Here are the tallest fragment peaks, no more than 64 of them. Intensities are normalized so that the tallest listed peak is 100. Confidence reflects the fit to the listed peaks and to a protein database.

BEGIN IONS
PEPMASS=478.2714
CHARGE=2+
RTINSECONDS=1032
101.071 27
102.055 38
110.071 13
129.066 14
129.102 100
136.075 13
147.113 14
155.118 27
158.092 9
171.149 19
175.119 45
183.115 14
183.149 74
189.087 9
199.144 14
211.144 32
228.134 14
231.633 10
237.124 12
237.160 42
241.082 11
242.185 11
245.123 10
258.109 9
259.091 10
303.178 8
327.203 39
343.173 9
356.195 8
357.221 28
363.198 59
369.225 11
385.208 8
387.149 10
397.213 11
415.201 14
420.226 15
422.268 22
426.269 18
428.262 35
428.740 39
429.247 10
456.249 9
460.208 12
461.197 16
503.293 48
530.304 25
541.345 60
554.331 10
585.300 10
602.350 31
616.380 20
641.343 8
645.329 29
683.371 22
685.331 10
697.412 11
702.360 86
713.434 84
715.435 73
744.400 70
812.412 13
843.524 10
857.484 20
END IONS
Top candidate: GANPISLQR
Match probability: 99%
Modified residues: none; Backbone bonds with an ion: 6 of 8; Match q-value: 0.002; From protein: Chaperonin GroEL (groEL, B2UKV8); Species: Akkermansia muciniphila; Neutral mass: 954.528 Da; Stretches of unproven order: G1-A2, S6-L7
Explained peaks: y(1) at 175.119, y(2) at 303.178, y(4) at 503.293, y(5) at 616.380, y(6) at 713.434, y(6)^2 at 357.221, b(2) at 129.066, y(1)-NH3 at 158.092, a(2) at 101.071

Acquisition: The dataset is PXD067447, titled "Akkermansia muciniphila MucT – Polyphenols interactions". Sample species: Akkermansia muciniphila ATCC BAA-835. Conditions of this sample: strain: MucT (ATCC BAA-835); material: cells; medium: basal medium; treatment: vehicle control; time: 21 h. Digest: trypsin. Fragmentation was carried out by HCD, with Orbitrap Exploris 480 as the instrument.